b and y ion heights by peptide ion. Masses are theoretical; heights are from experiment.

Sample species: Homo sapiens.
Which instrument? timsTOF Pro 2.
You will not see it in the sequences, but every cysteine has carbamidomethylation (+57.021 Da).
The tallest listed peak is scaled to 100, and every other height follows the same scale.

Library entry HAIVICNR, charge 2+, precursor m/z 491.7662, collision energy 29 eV
BEGIN PEAKS
774.429 <100> y6
661.345 <66> y5
845.466 <54> y7
562.277 <23> y4
289.162 <23> y2
421.256 <18> b4
449.193 <16> y3
322.187 <15> b3
END PEAKS

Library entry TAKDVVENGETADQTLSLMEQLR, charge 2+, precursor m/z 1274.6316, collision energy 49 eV
BEGIN PEAKS
515.282 <100> b5
614.351 <100> b6
416.262 <87> y3
676.345 <67> y5
789.429 <51> y6
1634.805 <51> y14
1333.678 <44> y11
1218.651 <24> y10
END PEAKS

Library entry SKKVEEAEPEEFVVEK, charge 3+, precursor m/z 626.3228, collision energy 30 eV
BEGIN PEAKS
488.753 <100> y8(2+)
451.235 <49> b8(2+)
499.761 <31> b9(2+)
564.283 <25> b10(2+)
216.134 <21> b2
621.361 <20> y5
901.463 <18> b8
386.714 <14> b7(2+)
572.340 <14> b5
701.383 <13> b6
702.338 <13> b12(2+)
750.403 <13> y6
474.292 <12> y4
751.872 <12> b13(2+)
351.195 <11> b6(2+)
879.446 <11> y7
653.314 <10> y11(2+)
976.499 <10> y8
628.804 <10> b11(2+)
276.155 <9> y2
344.229 <8> b3
772.420 <8> b7
443.298 <7> b4
1127.558 <5> b10
831.417 <5> y14(2+)
375.224 <4> y3
1176.578 <3> y10
END PEAKS

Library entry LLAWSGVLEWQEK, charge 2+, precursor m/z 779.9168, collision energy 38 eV
BEGIN PEAKS
1332.658 <100> y11
590.293 <90> y4
988.510 <82> y8
1412.721 <80> b12
727.414 <78> b7
1075.542 <75> y9
298.213 <59> b3
719.336 <59> y5
832.420 <57> y6
969.540 <49> b9
1261.621 <29> y10
1445.742 <20> y12
END PEAKS

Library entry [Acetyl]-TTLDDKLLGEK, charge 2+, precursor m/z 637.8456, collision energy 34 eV
BEGIN PEAKS
802.467 <100> y7
1030.578 <67> y9
559.345 <65> y5
829.430 <62> b7
917.494 <60> y8
446.261 <54> y4
358.197 <48> b3
942.514 <45> b8
687.440 <40> y6
333.177 <39> y3
1131.626 <28> y10
588.251 <12> b5
END PEAKS

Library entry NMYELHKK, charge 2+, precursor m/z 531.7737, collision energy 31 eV
BEGIN PEAKS
412.267 <100> y3
246.091 <89> b2
817.457 <79> y6
654.393 <70> y5
275.208 <54> y2
525.351 <54> y4
409.154 <21> b3
948.497 <21> y7
538.197 <18> b4
END PEAKS

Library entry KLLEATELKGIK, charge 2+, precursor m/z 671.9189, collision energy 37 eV
BEGIN PEAKS
1214.735 <100> y11
1101.651 <79> y10
988.567 <74> y9
445.313 <72> y4
484.313 <70> b4
317.218 <66> y3
355.270 <57> b3
785.440 <44> b7
898.524 <43> b8
1196.725 <42> b11
859.525 <42> y8
687.440 <40> y6
260.197 <36> y2
242.186 <33> b2
788.488 <31> y7
656.398 <19> b6
1083.641 <19> b10
555.350 <10> b5
558.397 <9> y5
END PEAKS